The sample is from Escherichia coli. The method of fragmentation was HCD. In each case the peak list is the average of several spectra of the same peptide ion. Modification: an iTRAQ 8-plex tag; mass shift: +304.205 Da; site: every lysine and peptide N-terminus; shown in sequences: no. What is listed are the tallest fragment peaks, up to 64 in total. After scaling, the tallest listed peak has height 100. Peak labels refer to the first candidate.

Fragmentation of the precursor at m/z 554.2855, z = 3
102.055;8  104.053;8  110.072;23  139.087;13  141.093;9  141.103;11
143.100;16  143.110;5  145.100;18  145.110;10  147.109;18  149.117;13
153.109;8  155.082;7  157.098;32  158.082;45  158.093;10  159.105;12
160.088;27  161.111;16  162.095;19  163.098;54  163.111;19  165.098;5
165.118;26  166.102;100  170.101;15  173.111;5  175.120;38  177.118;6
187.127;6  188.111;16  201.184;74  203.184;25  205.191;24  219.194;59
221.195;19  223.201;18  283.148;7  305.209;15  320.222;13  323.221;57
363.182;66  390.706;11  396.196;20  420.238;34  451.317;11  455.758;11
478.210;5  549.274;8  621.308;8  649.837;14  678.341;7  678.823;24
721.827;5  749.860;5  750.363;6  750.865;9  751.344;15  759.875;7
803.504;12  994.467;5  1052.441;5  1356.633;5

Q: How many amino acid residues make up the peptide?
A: Residues: 9.

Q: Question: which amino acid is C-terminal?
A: Arginine, R.

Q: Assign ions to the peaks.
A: 175.12 = y(1) +R, 363.18 = y(3) +GM, 478.21 = y(4) +D, 455.76 = y(5)++ +K, 621.31 = y(8)++ +ESD, 420.24 = b(1) +D, 549.27 = b(2) +E, 751.34 = b(4) +SD, 649.84 = b(6)++ +KD, 678.34 = b(7)++ +G, 158.09 = y(1)-NH3, 102.06 = imm. E, 104.05 = imm. M, 305.21 = tag ion

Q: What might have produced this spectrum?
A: DESDKDGMR
Probability: 99%
Alternatives: none close